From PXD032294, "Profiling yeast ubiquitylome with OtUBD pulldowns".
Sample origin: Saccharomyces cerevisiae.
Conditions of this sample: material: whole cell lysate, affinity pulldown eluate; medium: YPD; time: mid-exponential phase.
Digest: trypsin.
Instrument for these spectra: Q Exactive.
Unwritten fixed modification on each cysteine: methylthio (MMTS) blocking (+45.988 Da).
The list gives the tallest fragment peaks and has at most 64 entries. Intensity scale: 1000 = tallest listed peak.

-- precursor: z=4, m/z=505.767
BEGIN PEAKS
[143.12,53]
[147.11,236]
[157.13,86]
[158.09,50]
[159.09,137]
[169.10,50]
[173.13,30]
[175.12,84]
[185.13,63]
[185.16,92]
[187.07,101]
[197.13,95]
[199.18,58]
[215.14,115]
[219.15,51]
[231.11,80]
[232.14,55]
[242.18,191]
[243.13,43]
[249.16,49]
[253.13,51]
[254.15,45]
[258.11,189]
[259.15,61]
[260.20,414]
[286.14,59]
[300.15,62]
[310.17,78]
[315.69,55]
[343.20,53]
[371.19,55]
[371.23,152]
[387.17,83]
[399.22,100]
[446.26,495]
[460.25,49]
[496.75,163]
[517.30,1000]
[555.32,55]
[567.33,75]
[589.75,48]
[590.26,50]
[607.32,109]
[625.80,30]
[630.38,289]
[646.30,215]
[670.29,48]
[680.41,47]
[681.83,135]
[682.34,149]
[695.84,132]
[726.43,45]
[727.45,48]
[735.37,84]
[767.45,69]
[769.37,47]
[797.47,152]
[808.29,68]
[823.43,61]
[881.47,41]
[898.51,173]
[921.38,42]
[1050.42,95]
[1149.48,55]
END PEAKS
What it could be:
- IKEISYM(+15.99)HSEGVLAGELK (confidence 0.90)
PTMs: oxidation on M7; Theoretical neutral mass: 2019.0347 Da; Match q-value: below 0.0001
Annotation: 517.30 is y5, 446.26 is y4, 260.20 is y2, 630.38 is y6, 147.11 is y1, 646.30 is b11^2+, 242.18 is b2, 258.11 is int. AGE, 371.23 is b3, 695.84 is b12^2+, 215.14 is int. EI-CO, 187.07 is int. EG, 399.22 is int. EGVL, 157.13 is int. LA-CO, 185.13 is int. LA, 300.15 is int. GEL, 259.15 is y5^2+, 286.14 is int. EGV, 315.69 is y6^2+, 371.19 is int. LAGE, 243.13 is int. EI